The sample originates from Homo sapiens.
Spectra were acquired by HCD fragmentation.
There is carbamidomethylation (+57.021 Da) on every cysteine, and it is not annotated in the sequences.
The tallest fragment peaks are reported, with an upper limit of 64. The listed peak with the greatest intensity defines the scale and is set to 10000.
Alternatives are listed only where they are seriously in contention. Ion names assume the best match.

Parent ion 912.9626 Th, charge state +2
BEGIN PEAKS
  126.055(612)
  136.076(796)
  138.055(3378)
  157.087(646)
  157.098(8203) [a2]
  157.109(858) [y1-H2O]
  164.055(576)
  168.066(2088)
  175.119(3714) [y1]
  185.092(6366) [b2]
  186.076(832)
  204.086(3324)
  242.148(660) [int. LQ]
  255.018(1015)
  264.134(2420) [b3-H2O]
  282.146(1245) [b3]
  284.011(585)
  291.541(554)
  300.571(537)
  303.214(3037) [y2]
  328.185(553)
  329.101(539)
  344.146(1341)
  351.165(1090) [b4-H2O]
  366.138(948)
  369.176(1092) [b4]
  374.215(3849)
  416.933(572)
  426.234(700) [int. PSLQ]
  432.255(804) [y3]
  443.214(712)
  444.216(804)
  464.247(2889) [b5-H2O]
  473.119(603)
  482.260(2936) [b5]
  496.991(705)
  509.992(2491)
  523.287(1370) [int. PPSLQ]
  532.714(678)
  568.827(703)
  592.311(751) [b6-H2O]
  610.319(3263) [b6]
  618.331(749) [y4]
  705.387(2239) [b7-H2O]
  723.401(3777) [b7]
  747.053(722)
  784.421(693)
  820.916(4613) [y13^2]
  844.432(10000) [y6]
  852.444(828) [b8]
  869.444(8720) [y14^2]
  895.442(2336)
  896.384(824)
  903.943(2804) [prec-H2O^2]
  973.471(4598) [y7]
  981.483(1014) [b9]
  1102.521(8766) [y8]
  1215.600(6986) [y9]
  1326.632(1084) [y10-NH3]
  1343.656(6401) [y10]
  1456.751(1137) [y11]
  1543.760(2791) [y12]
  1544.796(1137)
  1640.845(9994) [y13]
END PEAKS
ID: SPPSLQIEEPEWEKR
Match probability: 0.99
Modifications: none
Calculated monoisotopic mass: 1823.9054 Da
Matched intensity: 77%
From protein: Protein FAM234B (FAM234B, A2RU67)
Protein positions: 354-368